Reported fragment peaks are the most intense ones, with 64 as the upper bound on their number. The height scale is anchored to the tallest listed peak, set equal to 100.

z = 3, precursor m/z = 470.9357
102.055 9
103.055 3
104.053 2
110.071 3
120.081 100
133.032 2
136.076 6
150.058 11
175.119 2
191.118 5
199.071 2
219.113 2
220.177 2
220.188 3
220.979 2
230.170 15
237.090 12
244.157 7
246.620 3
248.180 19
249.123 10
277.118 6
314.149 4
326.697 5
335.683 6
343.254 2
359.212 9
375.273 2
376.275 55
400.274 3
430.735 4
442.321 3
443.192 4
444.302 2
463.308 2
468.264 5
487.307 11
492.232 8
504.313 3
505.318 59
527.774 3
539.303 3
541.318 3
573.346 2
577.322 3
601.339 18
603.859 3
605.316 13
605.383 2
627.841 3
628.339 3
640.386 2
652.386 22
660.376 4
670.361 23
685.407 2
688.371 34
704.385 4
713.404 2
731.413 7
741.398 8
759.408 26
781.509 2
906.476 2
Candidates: {"(+229.16)-ELESAFEK(+229.16)": "99%"}
Modified residues: a TMT 6/10/11-plex tag on the N-terminus and a TMT 6/10/11-plex tag on K8
Matched intensity: 72%
Bonds covered: 6 of 7
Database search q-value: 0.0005
Marked peaks: {"imm E": 102.055, "imm F": 120.081, "AF-CO internal": 191.118, "AF internal": 219.113, "cleaved tag": 230.170, "y2-H2O²⁺": 244.157, "FE-CO internal": 249.123, "FE internal": 277.118, "y3²⁺": 326.697, "b1": 359.212, "y1": 376.275, "a2": 444.302, "y2-H2O": 487.307, "y2": 505.318, "a3": 573.346, "b3": 601.339, "y3": 652.386, "a4": 660.376, "b4-H2O": 670.361, "b4": 688.371, "a5": 731.413, "b5-H2O": 741.398, "b5": 759.408, "b6": 906.476}

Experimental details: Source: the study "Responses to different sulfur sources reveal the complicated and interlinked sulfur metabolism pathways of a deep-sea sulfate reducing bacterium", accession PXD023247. The sample is from Oceanidesulfovibrio marinus. The sample: run type: fraction series; strain: CS1; material: cells. Proteins were cut into peptides with trypsin. Spectra were acquired by HCD fragmentation; the instrument was Q Exactive Plus.